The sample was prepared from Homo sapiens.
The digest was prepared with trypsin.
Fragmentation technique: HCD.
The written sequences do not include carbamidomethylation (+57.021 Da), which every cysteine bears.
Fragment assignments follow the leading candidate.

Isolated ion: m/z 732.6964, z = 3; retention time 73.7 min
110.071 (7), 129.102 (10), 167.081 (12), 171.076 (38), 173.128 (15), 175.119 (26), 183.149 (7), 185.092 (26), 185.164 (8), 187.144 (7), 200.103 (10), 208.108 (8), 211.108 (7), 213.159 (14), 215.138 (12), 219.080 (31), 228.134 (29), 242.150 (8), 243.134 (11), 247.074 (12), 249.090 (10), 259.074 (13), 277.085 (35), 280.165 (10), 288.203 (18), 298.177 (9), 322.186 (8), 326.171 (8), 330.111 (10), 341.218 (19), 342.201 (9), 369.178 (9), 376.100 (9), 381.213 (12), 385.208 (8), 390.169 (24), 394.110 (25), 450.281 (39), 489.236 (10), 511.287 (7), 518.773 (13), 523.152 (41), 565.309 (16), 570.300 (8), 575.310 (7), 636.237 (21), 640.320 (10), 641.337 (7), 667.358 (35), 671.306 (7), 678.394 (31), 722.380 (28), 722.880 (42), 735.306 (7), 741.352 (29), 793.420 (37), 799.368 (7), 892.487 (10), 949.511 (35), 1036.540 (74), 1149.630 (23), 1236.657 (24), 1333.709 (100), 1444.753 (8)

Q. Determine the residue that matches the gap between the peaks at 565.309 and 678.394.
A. The difference is 113.085, which corresponds to leucine or isoleucine (L/I), residue mass 113.084.

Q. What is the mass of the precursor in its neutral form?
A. 2195.067 Da, i.e. (m/z − 1.00728) × 3.

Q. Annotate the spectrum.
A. y12 = 1333.71, y9 = 1036.54, y13-17^2 = 722.88, b4 = 523.15, y3 = 450.28, y6 = 793.42, y12^2 = 667.36, internal M(+15.99)E = 277.09, y8 = 949.51, y5 = 678.39, a2 = 219.08, internal VQ = 228.13, y13-18^2 = 722.38, internal PS = 185.09, y1 = 175.12, b3 = 394.11, y11 = 1236.66, internal M(+15.99)EL = 390.17, y10 = 1149.63, b5 = 636.24, internal LVQ = 341.22, y4 = 565.31, internal LV = 213.16, y9^2 = 518.77, internal M(+15.99)E-18 = 259.07, internal PS-18 = 167.08, b2 = 247.07, internal EL-28 = 215.14, internal EL = 243.13, internal M(+15.99)ELV = 489.24, internal PSI-18 = 280.17, b3-64 = 330.11, y7 = 892.49, internal M(+15.99)E-28 = 249.09, internal ELV = 342.20, internal PSI = 298.18, b3-18 = 376.10, internal PSIS = 385.21, y13-17 = 1444.75, internal LV-28 = 185.16, y2 = 322.19, b7-64 = 799.37, b6 = 735.31, b6-64 = 671.31

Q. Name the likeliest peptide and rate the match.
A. DMM(+15.99)ELVQPSISGVDLDKFR
Probability: 0.95

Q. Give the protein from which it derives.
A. Secretagogin (SCGN, O76038), residues 228 to 246.